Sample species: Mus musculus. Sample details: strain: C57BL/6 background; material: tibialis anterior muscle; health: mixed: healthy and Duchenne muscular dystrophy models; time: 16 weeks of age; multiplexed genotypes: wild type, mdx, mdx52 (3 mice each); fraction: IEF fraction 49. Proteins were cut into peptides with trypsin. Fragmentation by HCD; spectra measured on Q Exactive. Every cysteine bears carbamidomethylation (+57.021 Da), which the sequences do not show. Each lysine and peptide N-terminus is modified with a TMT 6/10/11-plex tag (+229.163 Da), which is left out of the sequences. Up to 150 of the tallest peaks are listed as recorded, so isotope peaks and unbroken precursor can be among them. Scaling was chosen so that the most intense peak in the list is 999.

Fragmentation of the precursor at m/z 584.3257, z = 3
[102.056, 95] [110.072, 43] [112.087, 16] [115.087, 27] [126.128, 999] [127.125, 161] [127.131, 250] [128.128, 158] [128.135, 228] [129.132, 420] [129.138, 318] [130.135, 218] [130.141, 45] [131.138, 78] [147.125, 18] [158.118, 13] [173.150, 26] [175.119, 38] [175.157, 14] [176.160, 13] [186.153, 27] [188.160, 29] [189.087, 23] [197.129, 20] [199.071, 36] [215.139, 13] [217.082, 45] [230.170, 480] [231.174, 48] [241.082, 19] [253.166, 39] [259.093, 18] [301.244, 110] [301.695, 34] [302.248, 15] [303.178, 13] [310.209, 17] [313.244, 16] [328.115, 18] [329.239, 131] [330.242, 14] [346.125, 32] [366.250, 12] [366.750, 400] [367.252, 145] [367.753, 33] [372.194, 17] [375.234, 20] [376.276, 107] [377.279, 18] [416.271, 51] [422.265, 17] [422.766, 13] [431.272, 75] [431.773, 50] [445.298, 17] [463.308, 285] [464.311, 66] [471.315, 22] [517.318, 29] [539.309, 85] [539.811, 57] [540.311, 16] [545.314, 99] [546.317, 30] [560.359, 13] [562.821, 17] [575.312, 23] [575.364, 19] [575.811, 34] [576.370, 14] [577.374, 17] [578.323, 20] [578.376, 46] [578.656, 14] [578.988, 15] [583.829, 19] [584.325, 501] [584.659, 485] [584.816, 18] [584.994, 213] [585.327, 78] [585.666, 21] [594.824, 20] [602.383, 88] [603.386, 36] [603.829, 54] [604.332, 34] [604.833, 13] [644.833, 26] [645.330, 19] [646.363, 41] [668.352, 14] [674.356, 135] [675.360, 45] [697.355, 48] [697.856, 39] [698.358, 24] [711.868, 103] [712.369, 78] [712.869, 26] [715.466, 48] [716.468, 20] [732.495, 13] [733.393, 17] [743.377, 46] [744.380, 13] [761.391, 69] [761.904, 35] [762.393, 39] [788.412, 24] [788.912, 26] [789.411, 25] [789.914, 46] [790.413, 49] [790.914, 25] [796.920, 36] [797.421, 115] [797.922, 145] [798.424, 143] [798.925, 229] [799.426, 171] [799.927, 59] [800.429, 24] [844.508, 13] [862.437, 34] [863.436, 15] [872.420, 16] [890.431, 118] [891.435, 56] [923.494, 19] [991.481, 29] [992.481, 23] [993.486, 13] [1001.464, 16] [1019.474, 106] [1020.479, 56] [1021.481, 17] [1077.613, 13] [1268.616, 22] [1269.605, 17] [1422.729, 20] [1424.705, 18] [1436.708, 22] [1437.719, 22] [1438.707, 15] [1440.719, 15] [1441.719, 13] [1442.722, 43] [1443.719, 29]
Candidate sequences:
1. VSEESEELRSK | confident
Mods: only the fixed ones | Elemental formula: C68[13C]8H129N17[15N]2O27 | Precursor mass error: +2.2 ppm | Cleavages seen: 10 of 10 | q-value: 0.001 | From protein: Titin (Ttn, A2ASS6) | Residues: 1996-2006 | Taxon: Mus musculus | Observed mass: 1749.955 Da | Order taken from the database: none
Peak assignments: 126.13 [reporter ion], 584.33 [precursor+++], 584.66 [precursor+++ 13C], 230.17 [tag ion], 129.13 [reporter ion], 366.75 [y4++], 129.14 [reporter ion], 463.31 [y2], 127.13 [reporter ion], 128.14 [reporter ion], 130.14 [reporter ion], 584.99 [precursor+++ 13C2], 127.13 [reporter ion], 128.13 [reporter ion], 367.25 [y4++ 13C], 674.36 [b4], 329.24 [b1], 890.43 [b6], 301.24 [a1], 376.28 [y1], 1019.47 [b7], 711.87 [y10++], 545.31 [b3], 102.06 [imm(E)], 602.38 [y3-NH3], 539.31 [y7++], 585.33 [precursor+++ 13C3], 712.37 [y10++ 13C], 131.14 [reporter ion], 431.27 [y5++], 761.39 [b5], 464.31 [y2 13C], 539.81 [y7++ 13C], 891.44 [b6 13C], 1020.48 [b7 13C], 603.83 [y8++], 416.27 [b2], 431.77 [y5++ 13C], 715.47 [y4-NH3], 231.17 [tag ion 13C], 743.38 [b5-H2O], 130.14 [reporter ion], 217.08 [SE internal], 675.36 [b4 13C], 646.36 [a4], 762.39 [b5 13C], 199.07 [SE-H2O internal], 603.39 [y3-NH3 13C], 604.33 [y8++ 13C], 862.44 [a6], 301.70 [y3-NH3++], 367.75 [y4++ 13C2], 346.13 [SEE internal], 546.32 [b3 13C], 991.48 [a7], 517.32 [a3], 644.83 [b9++], 712.87 [y10++ 13C2], 992.48 [a7 13C], 189.09 [SE-CO internal], 578.32 [precursor-H2O+++], 1422.73 [y10], 594.82 [y8-H2O++], 716.47 [y4-NH3 13C], 645.33 [b9++ 13C], 241.08 [EE-H2O internal], 377.28 [y1 13C], 259.09 [EE internal], 328.12 [SEE-H2O internal], 1021.48 [b7 13C2], 733.39 [a5], 310.21 [y3++], 422.27 [y5-H2O++], 445.30 [y2-H2O], 540.31 [y7++ 13C2], 1001.46 [b7-H2O], 872.42 [b6-H2O], 112.09 [imm(R-NH3)], 302.25 [a1 13C], 863.44 [a6 13C], 578.99 [precursor-H2O+++ 13C2], 578.66 [precursor-H2O+++ 13C], 668.35 [y9++], 330.24 [b1 13C], 844.51 [y5-NH3], 1077.61 [y7], 993.49 [a7 13C2], 604.83 [y8++ 13C2], 422.77 [y5-H2O++ 13C], 732.50 [y4], 744.38 [b5-H2O 13C]